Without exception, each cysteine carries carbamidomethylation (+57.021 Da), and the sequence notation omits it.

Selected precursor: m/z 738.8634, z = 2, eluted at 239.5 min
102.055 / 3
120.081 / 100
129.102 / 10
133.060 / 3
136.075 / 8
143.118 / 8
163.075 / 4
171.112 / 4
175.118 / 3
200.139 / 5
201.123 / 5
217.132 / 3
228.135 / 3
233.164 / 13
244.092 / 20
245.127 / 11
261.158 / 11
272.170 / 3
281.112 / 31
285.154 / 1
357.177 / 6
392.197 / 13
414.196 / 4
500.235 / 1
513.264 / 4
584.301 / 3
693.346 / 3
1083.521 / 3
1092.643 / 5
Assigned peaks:
mz,ion
281.112,y2
244.092,b2
357.177,b3
414.196,b4
513.264,b5
584.301,b6
1083.521,b11
143.118,int(LG-28)
171.112,int(LG)
228.135,int(GVA)
233.164,int(LF-28)
261.158,int(LF)
102.055,Imm-E
120.081,Imm-F
Proposed peptide: DQLGVALADAELFD, confident
Formula: C65H101N15O24
Mass error: -1.4 ppm
Bonds covered: 7 of 13
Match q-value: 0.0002
Protein match: dTDP-4-dehydrorhamnose 3,5-epimerase (rfbC, Q88LZ4)
Location: 169-182
Species: Pseudomonas putida
Observed mass: 1475.712 Da

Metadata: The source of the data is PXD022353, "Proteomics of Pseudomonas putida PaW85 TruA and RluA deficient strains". Biological source: Pseudomonas putida KT2440. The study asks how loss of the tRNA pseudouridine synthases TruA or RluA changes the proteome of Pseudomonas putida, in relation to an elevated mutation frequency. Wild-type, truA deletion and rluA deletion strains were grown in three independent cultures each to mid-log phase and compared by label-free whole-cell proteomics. The sample: strain: PaW85 (KT2440 isogenic); material: whole cells; genotype: rluA deletion; medium: M9 glucose + casamino acids; time: mid-log phase. Digestion: trypsin. Source instrument: LTQ Orbitrap XL.